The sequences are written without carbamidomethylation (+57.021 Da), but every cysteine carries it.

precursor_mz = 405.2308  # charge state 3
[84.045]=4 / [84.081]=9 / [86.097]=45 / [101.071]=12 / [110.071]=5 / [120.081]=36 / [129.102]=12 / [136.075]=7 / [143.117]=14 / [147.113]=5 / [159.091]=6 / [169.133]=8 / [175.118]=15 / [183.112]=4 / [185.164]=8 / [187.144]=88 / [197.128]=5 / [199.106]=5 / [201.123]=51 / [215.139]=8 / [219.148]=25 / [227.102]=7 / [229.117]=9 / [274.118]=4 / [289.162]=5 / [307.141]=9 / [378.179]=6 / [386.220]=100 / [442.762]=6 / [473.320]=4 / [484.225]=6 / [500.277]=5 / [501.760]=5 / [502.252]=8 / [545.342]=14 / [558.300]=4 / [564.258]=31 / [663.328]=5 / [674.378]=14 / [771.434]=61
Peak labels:
immonium E-H2O	84.045
immonium K-NH3	84.081
immonium L/I	86.097
y1	175.118
a2	187.144
b2-H2O	197.128
internal-PE-CO	199.106
internal-ID-CO	201.123
b2	215.139
internal-PE	227.102
internal-ID	229.117
y6(2+)	386.220
y7(2+)	442.762
y8(2+)	500.277
y4	545.342
y5	674.378
y6	771.434
Top hit: TIDIPEEIKR
Estimated probability: 99%
Other possibilities: none
Chemical formula: C53H92N14O18
Error: -0.7 ppm
Residues the ladder does not order: T1-I2, E7-K9

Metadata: Experimental condition: organism: Loripes orbiculatus with symbionts (Candidatus Thiodiazotropha taylori, Shewanella sp.); material: gill tissue; setting: intertidal seagrass sediment. The protease used was trypsin. Fragmentation was carried out by HCD, with Q Exactive HF as the instrument.